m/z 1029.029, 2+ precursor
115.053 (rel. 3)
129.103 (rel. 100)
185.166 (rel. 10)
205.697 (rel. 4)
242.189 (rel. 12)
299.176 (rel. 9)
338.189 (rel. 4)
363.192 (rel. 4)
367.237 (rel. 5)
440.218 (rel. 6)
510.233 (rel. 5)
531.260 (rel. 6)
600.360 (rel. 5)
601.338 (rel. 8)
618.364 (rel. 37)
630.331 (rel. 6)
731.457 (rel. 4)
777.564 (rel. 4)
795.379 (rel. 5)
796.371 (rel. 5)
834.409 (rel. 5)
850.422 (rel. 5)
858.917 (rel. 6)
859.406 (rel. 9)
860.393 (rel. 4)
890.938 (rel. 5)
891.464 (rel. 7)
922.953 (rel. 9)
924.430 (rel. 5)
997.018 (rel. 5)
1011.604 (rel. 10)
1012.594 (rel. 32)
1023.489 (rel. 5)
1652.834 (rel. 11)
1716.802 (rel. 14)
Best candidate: VLKPGGTFAVYEWVM(ox)TDK (probable, 90%)
Mods: oxidation on M15; Formula: C96H145N21O27S; Calculated mass: 2056.0339 Da; Matched intensity: 44%; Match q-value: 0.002; Source protein: Sterol 24-C-methyltransferase ERG6 (ERG6, P25087); Location: 213-230; Organism: Saccharomyces cerevisiae
Ions assigned:
- y1-H2O, 129.103
- y15, 1716.802
- a2, 185.166
- y16++, 922.953
- y15++, 858.917
- y6, 795.379
- y7, 924.430
- y8-CH4SO, 1023.489
- y4, 510.233
- y3, 363.192

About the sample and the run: Derived from Saccharomyces cerevisiae. The sample: material: mitochondria; genotype: fmp40 deletion; method: Orbitrap Exploris 480, DDA positive mode. Protease used: trypsin. Fragmentation was carried out by HCD.